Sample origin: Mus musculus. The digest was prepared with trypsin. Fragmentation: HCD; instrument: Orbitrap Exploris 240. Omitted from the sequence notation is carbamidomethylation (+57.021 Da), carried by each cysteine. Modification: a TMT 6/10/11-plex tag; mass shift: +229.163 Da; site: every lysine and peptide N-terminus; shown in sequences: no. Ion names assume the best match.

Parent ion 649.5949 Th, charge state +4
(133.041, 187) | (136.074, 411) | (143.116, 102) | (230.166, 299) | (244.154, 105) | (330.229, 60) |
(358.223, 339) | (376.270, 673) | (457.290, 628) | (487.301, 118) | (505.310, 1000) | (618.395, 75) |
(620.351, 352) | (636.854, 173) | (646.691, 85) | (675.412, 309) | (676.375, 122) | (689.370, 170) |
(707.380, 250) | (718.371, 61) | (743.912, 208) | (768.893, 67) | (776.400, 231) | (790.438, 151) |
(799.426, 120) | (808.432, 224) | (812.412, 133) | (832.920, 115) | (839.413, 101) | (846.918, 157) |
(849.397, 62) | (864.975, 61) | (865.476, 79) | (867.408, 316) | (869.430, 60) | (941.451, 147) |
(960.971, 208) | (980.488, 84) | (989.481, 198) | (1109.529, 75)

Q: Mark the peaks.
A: y(2) at 505.310; y(1) at 376.270; b(2) at 457.290; imm(Y) at 136.074; b(3) at 620.351; b(1) at 358.223; b(5) at 867.408; y(4) at 675.412; whole tag at 230.166; b(4) at 707.380; y(12)^2+ at 808.432; y(11)^2+ at 743.912; b(14)^2+ at 960.971; b(15)^2+ at 989.481; imm(C(cam)) at 133.041; b(4)-H2O at 689.370; b(12)^2+ at 846.918; y(5) at 790.438; y(12)-H2O^2+ at 799.426; y(2)-H2O at 487.301; y(2)-H2O^2+ at 244.154; a(5) at 839.413; b(6) at 980.488; y(13)^2+ M+1 at 865.476; b(7) at 1109.529; y(3) at 618.395; b(5)-H2O at 849.397; b(10)^2+ at 718.371; y(13)^2+ at 864.975; a(1) at 330.229

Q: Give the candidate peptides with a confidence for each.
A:
1. QVYSCLEGLREQLDGLEK [0.99]

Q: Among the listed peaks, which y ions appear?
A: y1, y2, y3, y4, y5, y11, y12 and y13.

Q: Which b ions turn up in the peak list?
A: b1, b2, b3, b4, b5, b6, b7, b10, b12, b14 and b15.

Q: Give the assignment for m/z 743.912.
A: Ion y(11)^2+ is the peak at m/z 743.912: the last 11 residues (GLREQLDGLEK), charge 2+.